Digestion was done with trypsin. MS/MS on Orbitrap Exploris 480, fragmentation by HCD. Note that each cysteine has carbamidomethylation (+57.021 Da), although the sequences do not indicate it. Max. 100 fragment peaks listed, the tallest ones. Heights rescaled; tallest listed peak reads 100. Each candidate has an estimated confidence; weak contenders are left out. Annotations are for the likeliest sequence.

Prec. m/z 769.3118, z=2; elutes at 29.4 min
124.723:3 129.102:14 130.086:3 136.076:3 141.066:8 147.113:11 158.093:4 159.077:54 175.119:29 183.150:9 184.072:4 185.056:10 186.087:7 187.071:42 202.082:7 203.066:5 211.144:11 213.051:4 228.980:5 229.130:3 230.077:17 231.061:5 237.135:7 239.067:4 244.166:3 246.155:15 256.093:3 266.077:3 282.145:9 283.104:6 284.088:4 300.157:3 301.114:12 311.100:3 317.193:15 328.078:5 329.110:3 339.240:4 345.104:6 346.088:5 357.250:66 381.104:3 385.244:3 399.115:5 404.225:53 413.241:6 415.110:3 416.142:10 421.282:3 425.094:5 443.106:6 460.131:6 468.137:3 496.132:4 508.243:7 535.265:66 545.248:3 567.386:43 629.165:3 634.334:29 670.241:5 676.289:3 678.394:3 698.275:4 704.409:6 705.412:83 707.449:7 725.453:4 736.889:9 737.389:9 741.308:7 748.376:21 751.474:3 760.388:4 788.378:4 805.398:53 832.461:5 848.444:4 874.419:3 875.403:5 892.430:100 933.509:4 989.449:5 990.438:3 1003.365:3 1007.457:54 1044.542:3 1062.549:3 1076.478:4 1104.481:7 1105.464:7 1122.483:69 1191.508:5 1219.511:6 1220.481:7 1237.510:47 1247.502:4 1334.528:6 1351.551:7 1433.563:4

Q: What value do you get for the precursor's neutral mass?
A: 1536.609 Da, obtained as 2 × (m/z − 1.00728).

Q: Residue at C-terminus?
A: R (arginine).

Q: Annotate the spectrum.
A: 175.119: y1, 246.155: y2, 317.193: y3, 404.225: y4, 535.265: y5, 634.334: y6, 748.376: y7, 805.398: y8, 892.430: y9, 1007.457: y10, 1122.483: y11, 1237.510: y12, 1351.551: y13, 187.071: b2, 301.114: b3, 416.142: b4, 1003.365: b10, 158.093: y1-NH3, 229.130: y2-NH3, 788.378: y8-NH3, 874.419: y9-H2O, 875.403: y9-NH3, 989.449: y10-H2O, 990.438: y10-NH3, 1104.481: y11-H2O, 1105.464: y11-NH3, 1219.511: y12-H2O, 1220.481: y12-NH3, 1334.528: y13-NH3, 283.104: b3-H2O, 284.088: b3-NH3, 399.115: b4-NH3, 629.165: b6-NH3, 159.077: a2, 185.056: int DS-H2O, 186.087: int AN, 202.082: int ND-CO, 203.066: int DS, 230.077: int ND, 231.061: int DD, 345.104: int NDD, 346.088: int DDD, 460.131: int NDDD

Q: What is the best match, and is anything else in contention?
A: {"DANDDDSGNVMSAAR": "firm, 99%"}

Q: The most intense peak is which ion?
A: m/z 892.430: y9, the last 9 residues (SGNVMSAAR), charge 1+.

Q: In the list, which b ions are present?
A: b2, b3, b4 and b10.

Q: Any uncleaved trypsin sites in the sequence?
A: None were missed.

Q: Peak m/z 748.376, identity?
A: Peak at m/z 748.376, assigned y7: the last 7 residues (NVMSAAR), charge 1+.